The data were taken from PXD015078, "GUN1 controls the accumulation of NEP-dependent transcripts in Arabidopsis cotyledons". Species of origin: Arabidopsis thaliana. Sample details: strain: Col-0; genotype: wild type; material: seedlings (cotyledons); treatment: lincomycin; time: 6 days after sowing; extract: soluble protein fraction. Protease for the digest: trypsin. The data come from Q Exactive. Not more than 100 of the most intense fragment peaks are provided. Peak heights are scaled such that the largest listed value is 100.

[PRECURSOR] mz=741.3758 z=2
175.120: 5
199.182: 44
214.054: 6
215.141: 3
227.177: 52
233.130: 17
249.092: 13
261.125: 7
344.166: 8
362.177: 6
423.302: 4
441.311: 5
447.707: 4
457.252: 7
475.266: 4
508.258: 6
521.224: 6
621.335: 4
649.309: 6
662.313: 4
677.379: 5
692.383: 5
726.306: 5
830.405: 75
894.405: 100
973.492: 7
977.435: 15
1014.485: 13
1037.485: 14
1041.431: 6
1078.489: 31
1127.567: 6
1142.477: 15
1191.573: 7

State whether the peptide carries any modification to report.
Yes: oxidation on M5 and oxidation on M9.

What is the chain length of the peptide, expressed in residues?
The peptide has 13 residues.

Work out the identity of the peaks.
  175.120 y1
  199.182 a2
  215.141 internal IT
  227.177 b2
  249.092 internal TM[Oxidation]
  344.166 internal ITM[Oxidation]-H2O
  362.177 internal ITM[Oxidation]
  423.302 b4-H2O
  441.311 b4
  447.707 y8++
  521.224 y9++
  662.313 y6-CH4SO
  726.306 y6
  830.405 y8-CH4SO
  894.405 y8
  1041.431 y9
  1078.489 y10-CH4SO
  1142.477 y10
  1191.573 y11-CH4SO

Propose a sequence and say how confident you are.
  LIITM[Oxidation]PASM[Oxidation]STER - 99%